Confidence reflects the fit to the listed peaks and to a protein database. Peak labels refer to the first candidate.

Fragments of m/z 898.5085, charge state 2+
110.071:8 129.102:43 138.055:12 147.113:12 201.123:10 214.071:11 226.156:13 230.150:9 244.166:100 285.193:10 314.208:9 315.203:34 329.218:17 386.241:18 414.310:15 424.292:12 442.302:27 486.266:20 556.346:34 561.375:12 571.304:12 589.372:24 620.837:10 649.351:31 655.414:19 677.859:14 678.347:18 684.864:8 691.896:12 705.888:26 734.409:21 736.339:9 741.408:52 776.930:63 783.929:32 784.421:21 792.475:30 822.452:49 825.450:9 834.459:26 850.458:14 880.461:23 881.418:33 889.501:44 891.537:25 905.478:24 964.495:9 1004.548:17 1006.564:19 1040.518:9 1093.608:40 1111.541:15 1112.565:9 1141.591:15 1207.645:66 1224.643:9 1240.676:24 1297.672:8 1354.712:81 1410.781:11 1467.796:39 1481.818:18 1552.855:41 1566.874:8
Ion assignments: 147.113 (y1 +K), 244.166 (y2 +P), 315.203 (y3 +A), 386.241 (y4 +A), 556.346 (y6 +GL), 655.414 (y7 +V), 792.475 (y8 +H), 891.537 (y9 +V), 1006.564 (y10 +D), 1093.608 (y11 +S), 1207.645 (y12 +N), 1354.712 (y13 +F), 677.859 (y13^2+), 1467.796 (y14 +L), 734.409 (y14^2+), 1566.874 (y15 +V), 783.929 (y15^2+), 834.459 (y16^2+ +T), 230.150 (b2 +KT), 329.218 (b3 +V), 442.302 (b4 +L), 589.372 (b5 +F), 905.478 (b8 +NSD), 1004.548 (b9 +V), 1141.591 (b10 +H), 571.304 (b10^2+), 1240.676 (b11 +V), 620.837 (b11^2+), 1297.672 (b12 +G), 649.351 (b12^2+), 1410.781 (b13 +L), 705.888 (b13^2+), 1481.818 (b14 +A), 741.408 (b14^2+), 1552.855 (b15 +A), 776.930 (b15^2+), 825.450 (b16^2+ +P), 129.102 (y1-H2O), 226.156 (y2-H2O), 424.292 (b4-H2O), 414.310 (a4), 561.375 (a5), 889.501 (prec-H2O^2+), 201.123 (internal-TV), 314.208 (internal-TVL), 110.071 (H immonium)
Call: KTVLFNSDVHVGLAAPK
Confidence in the match: 99%
Modifications: none; Formula: C82H134N22O23; Intensity explained: 81%; Order not shown by the fragments: none

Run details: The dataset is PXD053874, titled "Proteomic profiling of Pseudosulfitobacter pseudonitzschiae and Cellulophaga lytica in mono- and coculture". Species in the dataset: Cellulophaga lytica and Pseudosulfitobacter pseudonitzschiae. Proteolysis: trypsin. The fragmentation method was HCD, and the measurements were made on Orbitrap Exploris 480.